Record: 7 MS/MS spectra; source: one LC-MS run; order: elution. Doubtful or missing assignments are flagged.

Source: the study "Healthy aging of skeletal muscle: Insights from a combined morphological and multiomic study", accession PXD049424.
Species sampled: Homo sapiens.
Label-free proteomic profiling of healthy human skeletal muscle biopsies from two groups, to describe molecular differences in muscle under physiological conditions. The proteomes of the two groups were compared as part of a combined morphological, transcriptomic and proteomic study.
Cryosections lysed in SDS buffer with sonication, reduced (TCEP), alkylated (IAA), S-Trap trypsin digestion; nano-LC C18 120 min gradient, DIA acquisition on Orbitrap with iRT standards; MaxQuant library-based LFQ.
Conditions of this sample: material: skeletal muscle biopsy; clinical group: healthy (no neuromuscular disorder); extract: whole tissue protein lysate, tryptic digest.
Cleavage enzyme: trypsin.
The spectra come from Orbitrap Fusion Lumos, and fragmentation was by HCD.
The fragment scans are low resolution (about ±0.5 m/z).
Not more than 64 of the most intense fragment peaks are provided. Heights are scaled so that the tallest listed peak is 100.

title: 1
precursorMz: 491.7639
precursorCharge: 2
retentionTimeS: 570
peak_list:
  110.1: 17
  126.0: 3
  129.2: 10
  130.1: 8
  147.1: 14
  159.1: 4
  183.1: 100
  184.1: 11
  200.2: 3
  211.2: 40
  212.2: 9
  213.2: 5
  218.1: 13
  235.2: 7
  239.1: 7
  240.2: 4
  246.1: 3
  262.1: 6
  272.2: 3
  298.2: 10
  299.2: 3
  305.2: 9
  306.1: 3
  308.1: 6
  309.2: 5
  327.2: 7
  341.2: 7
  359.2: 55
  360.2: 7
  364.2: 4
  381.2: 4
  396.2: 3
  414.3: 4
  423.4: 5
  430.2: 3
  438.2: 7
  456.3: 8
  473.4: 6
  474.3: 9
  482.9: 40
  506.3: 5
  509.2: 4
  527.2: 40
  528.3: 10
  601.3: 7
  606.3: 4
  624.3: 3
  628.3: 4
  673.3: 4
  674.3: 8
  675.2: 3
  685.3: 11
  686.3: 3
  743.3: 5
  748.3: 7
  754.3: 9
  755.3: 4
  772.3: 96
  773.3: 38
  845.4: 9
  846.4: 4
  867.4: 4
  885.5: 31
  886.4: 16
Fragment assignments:
147.1: y1 +K
262.1: y2 +N(deam)
359.2: y3 +P
430.2: y4 +A
527.2: y5 +P
628.3: y6 +T
685.3: y7 +G
772.3: y8 +S
885.5: y9 +L
211.2: b2 +PL
298.2: b3 +S
456.3: b5 +GT
624.3: b7 +PA
341.2: y3-H2O
509.2: y5-H2O
754.3: y8-H2O
867.4: y9-H2O
438.2: b5-H2O
606.3: b7-H2O
183.1: a2
327.2: a4
482.9: precursor-H2O(2+)
360.2: y3+i
528.3: y5+i
686.3: y7+i
773.3: y8+i
886.4: y9+i
Potential peptides: {"PLSGTPAPN(deam)K": "99%"}
Chemical formula: C43H71N11O15
Share of listed intensity explained: 72%
From protein: Myozenin-1 (MYOZ1, Q9NP98)
Protein positions: 2-11

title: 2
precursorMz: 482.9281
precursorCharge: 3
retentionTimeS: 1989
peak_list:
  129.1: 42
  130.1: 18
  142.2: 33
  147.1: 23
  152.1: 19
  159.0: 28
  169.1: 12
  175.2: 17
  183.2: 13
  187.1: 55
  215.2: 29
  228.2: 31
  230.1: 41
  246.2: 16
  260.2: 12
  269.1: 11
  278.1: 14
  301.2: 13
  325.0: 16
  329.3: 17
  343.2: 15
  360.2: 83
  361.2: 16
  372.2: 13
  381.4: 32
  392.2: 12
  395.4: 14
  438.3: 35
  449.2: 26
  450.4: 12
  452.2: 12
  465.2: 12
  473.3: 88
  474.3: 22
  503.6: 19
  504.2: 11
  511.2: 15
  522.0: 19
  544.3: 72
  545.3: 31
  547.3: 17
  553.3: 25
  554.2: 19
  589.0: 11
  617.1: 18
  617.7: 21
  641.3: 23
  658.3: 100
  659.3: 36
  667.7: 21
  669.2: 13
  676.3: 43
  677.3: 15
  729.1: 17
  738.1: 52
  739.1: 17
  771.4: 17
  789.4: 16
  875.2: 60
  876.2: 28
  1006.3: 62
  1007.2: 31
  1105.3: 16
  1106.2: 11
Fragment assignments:
175.2: y1 +R
246.2: y2 +A
360.2: y3 +N
473.3: y4 +L
544.3: y5 +A
658.3: y6 +N
547.3: b4
676.3: b5 +E
789.4: b6 +L
395.4: b6(2+)
452.2: b7(2+) +N
228.2: y2-H2O
343.2: y3-NH3
372.2: a3
771.4: y7 or b6-H2O
361.2: y3+i
474.3: y4+i
545.3: y5+i
659.3: y6+i
677.3: b5+i
Potential peptides: {"KK(fo)DFELNALNAR": "75%", "K(fo)KDFELNALNAR": "10%", "another sequence or form": "15%"}
From protein: Myosin-7 (MYH7, P12883)
Protein positions: 1082-1093

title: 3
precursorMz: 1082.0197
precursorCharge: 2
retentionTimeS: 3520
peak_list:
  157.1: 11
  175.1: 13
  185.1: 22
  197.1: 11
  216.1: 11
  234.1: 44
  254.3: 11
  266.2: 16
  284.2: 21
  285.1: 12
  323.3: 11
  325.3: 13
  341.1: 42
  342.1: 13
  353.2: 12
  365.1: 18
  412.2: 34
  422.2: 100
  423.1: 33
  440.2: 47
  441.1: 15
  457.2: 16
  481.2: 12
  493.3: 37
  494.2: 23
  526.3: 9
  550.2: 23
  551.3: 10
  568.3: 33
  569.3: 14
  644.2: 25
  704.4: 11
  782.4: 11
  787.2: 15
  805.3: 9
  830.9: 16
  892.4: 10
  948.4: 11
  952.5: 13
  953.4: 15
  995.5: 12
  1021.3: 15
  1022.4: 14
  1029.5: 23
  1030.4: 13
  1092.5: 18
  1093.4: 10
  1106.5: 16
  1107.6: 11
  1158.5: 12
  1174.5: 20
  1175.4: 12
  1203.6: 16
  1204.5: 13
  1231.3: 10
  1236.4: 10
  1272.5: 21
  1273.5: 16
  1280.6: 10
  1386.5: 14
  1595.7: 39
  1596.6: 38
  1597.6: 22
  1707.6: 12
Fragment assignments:
234.1: y2 +SK
365.1: y3 +M
422.2: y4 +G
493.3: y5 +A
644.2: y6 +C(triox)
892.4: y8 +TF
1158.5: y10 +EH
1272.5: y11 +N
1595.7: y14 +PIL
185.1: b2 +SP
284.2: b3 +V
341.1: b4 +G
440.2: b5 +V
568.3: b6 +Q
216.1: y2-H2O
266.2: b3-H2O
550.2: b6-H2O
157.1: a2
412.2: a5
1106.5: a11
1029.5: y9 or y19-H2O(2+)
423.1: y4+i
441.1: b5+i
569.3: b6+i
1273.5: y11+i
1596.6: y14+i
Potential peptides: {"SPVGVQPILNEHTFC(triox)AGMSK": "90%"}
Chemical formula: C92H147N25O31S2
Share of listed intensity explained: 59%
From protein: Haptoglobin (HP, P00738)
Protein positions: 326-345

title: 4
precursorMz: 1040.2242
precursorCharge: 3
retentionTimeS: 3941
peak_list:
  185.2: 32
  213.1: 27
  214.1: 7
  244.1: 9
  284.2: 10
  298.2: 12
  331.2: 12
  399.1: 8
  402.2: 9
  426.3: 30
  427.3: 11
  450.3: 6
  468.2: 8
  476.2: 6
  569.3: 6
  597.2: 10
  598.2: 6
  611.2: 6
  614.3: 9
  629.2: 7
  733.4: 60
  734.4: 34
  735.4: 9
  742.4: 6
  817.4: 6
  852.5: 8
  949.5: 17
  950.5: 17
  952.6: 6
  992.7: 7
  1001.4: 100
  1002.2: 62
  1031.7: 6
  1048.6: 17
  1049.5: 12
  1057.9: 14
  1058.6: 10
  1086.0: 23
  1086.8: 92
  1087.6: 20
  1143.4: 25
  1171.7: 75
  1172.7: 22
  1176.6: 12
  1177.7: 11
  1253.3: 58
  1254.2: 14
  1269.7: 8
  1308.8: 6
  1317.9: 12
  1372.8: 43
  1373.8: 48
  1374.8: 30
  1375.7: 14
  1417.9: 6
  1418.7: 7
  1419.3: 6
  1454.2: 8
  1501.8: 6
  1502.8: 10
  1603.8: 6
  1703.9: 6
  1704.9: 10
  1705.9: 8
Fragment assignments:
426.3: y4
733.4: y7 +PPL
949.5: y9 +SE
1048.6: y10 +V
1176.6: y11 +K
1372.8: y13 +PV
1501.8: y14 +E
1703.9: y16 +TT
852.5: y16(2+)
952.6: y18(2+) +AE
1001.4: y19(2+) +P
1057.9: y20(2+) +L
1086.0: y21(2+) +G
1417.9: y27(2+)
213.1: b2 +VL
284.2: b3 +A
614.3: b6 +SNE
468.2: b5-NH3
597.2: b6-NH3
817.4: b8-NH3
185.2: a2
427.3: y4+i
734.4: y7+i
1049.5: y10+i
1177.7: y11+i
Potential peptides: {"VLASNEYGIGLPAETTEPVKVSEPPLPPGR with an M+1 precursor": "25%", "another sequence or form": "75%"}

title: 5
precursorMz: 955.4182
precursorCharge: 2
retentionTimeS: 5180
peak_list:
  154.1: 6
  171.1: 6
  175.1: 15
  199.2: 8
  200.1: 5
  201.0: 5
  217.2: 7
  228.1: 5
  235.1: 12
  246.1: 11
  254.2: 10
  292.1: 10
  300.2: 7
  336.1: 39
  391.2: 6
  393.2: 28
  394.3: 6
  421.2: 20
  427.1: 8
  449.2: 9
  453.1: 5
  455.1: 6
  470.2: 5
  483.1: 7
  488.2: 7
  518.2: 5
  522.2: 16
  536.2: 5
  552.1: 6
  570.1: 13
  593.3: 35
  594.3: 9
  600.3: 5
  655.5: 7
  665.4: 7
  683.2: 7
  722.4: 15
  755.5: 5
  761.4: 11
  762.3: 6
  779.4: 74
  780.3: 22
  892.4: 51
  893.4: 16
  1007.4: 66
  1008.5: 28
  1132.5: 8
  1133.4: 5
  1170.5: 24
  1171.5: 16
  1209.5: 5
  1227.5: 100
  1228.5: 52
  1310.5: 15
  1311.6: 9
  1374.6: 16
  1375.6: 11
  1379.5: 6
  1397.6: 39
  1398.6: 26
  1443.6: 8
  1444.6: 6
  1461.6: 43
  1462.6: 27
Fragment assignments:
175.1: y1 +R
246.1: y2 +A
393.2: y3 +F
522.2: y4 +E
593.3: y5 +A
722.4: y6 +E
779.4: y7 +G
892.4: y8 +L
1007.4: y9 +D
1170.5: y10 +Y
1227.5: y11 +G
1374.6: y12 +M(ox)
1461.6: y13 +S
336.1: b3 +AC(triox)L
449.2: b4 +I
536.2: b5 +S
683.2: b6 +M(ox)
228.1: y2-H2O
761.4: y7-H2O
1209.5: y11-H2O
1443.6: y13-H2O
518.2: b5-H2O
421.2: a4
394.3: y3+i
594.3: y5+i
780.3: y7+i
893.4: y8+i
1008.5: y9+i
1171.5: y10+i
1228.5: y11+i
1375.6: y12+i
1462.6: y13+i
Potential peptides: {"AC(triox)LISM(ox)GYDLGEAEFAR": "85%", "another sequence or form": "15%"}
Chemical formula: C80H124N20O30S2
Share of listed intensity explained: 74%
From protein: Alpha-actinin-2 (ACTN2, P35609)
Protein positions: 780-796

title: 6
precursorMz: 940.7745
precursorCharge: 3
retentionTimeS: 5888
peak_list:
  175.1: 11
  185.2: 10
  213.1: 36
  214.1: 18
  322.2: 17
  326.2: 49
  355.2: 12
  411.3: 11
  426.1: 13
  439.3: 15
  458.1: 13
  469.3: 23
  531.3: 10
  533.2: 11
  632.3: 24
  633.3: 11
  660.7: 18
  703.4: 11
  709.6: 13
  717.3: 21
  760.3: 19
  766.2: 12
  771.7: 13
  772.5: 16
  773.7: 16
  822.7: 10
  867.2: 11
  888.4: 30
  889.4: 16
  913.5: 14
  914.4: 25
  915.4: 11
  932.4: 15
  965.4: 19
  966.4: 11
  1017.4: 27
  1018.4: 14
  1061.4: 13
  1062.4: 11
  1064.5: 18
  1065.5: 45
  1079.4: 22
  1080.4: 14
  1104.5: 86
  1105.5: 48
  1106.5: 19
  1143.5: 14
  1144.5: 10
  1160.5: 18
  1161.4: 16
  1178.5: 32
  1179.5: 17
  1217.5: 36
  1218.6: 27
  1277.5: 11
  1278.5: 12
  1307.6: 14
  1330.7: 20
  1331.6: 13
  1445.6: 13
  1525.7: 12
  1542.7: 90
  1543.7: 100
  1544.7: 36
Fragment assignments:
175.1: y1 +R
322.2: y2 +F
469.3: y3 +F
632.3: y4 +Y
760.3: y5 +Q
888.4: y6 +Q
1017.4: y7 +E
1104.5: y8 +S
1217.5: y9 +L
1330.7: y10 +L
1445.6: y11 +D
1542.7: y12 +P
771.7: y12(2+)
426.1: b4
932.4: b9
1079.4: b10 +F
1178.5: b11 +V
1277.5: b12 +V
1525.7: y12-NH3
914.4: b9-H2O
1061.4: b10-H2O
1160.5: b11-H2O
633.3: y4+i
889.4: y6+i
915.4: b9-H2O+i
1018.4: y7+i
1080.4: b10+i
1105.5: y8+i
1179.5: b11+i
1218.6: y9+i
1331.6: y10+i
1543.7: y12+i
Potential peptides: {"VNPDC(cam)GSTTFVVPDLLSEQQYFFR with an M+1 precursor": "70%", "VNPDC(cam)GSTTFVVPDLLSEQ(deam)QYFFR": "10%", "another sequence or form": "20%"}

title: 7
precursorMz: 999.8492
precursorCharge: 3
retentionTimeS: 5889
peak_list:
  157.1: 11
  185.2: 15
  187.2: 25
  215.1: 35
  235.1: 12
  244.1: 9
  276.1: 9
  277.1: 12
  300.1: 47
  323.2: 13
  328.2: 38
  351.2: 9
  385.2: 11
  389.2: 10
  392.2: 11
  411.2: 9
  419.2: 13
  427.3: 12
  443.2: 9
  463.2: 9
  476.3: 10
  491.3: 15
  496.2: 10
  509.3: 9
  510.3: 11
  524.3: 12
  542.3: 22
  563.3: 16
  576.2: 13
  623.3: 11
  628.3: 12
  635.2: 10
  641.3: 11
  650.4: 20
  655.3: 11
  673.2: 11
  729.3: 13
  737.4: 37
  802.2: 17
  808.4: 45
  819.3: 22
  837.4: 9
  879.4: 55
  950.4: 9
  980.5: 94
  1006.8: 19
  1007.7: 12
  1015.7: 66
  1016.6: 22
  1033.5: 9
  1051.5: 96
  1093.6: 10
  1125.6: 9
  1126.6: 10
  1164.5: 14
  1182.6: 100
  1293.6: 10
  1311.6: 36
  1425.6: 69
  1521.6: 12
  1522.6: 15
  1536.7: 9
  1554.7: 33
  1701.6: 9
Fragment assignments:
385.2: y3 +SC(triox)K
628.3: y5 +NE
729.3: y6 +T
1093.6: y9 +HNL
1164.5: y10 +A
1521.6: y13 +PFL
1015.7: y19(2+)
215.1: b2 +TI
328.2: b3 +I
427.3: b4 +V
542.3: b5 +D
641.3: b6 +V
496.2: y4-H2O
524.3: b5-H2O
623.3: b6-H2O
187.2: a2
300.1: a3
Potential peptides: {"TIIVDVLDVPGPVGTPFLAHNLTNESC(triox)K": "40%", "another sequence or form": "60%"}